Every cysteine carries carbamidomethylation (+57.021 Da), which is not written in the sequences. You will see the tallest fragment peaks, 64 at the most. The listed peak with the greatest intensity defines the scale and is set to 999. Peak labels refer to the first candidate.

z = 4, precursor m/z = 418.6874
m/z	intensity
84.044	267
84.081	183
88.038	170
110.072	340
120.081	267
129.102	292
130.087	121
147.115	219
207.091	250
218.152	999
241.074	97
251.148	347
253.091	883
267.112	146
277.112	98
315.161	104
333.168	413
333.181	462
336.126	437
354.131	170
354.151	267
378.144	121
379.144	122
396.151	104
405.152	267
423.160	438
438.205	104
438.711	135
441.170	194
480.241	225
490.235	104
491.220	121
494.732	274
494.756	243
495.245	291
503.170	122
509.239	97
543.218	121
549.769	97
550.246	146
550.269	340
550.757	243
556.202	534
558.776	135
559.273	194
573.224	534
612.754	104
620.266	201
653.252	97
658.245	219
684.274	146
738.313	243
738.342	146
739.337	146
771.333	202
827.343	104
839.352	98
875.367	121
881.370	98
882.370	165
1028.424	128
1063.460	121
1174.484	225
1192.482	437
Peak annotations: immonium E-18 (84.044), immonium K-17 (84.081), a(1) (88.038), immonium H (110.072), immonium F (120.081), y(1)-18 (129.102), y(1)-17 (130.087), y(1) (147.115), y(2) (218.152), b(2) (253.091), int. HE (267.112), y(3)-18 (315.161), y(3) (333.181), b(3)-18 (336.126), b(3) (354.151), b(4)-18 (423.160), y(7)^2 (438.205), b(4) (441.170), y(4) (480.241), y(8)^2 (494.732), int. LHEE (509.239), y(9)-18^2 (549.769), y(9)-17^2 (550.246), b(5) (556.202), y(9)^2 (558.776), b(6) (684.274), y(6) (738.342), b(9) (1063.460), b(10)-18 (1174.484), b(10) (1192.482)
Hits:
1. DHTSDQLHEEFDAK (0.99)
Formula: C70H102N20O28; Error: +1.9 ppm; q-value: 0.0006; From protein: Lysine--tRNA ligase, heat inducible (lysU, P0A8N6); Location: 43-56; Taxon: Escherichia coli; Observed mass: 1670.720 Da

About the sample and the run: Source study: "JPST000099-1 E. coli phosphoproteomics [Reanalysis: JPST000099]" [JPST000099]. This one is from Escherichia coli. Recorded for this sample: extract: phosphopeptide enrichment. Digestion of the proteins employed trypsin. Source instrument: TripleTOF 5600.